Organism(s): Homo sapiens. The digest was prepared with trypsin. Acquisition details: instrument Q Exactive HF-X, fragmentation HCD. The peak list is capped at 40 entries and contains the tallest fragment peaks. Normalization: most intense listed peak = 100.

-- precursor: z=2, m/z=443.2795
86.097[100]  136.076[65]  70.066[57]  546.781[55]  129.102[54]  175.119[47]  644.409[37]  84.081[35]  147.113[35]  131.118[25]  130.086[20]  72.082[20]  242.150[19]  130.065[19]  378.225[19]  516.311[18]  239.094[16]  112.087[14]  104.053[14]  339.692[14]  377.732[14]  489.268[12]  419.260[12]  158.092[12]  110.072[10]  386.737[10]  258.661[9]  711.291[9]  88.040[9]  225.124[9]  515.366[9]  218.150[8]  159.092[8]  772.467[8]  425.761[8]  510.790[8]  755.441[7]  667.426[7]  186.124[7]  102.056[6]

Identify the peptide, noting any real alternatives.
1. LQELVRK | highly likely, 95%

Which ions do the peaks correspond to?
147.113 → y(1)
515.366 → y(4)
644.409 → y(5)
772.467 → y(6)
386.737 → y(6)++
242.150 → b(2)
129.102 → y(1)-H2O
130.086 → y(1)-NH3
755.441 → y(6)-NH3
377.732 → y(6)-H2O++
378.225 → y(6)-NH3++
225.124 → b(2)-NH3
72.082 → immonium V
84.081 → immonium K-NH3
86.097 → immonium L/I
102.056 → immonium E
112.087 → immonium R-NH3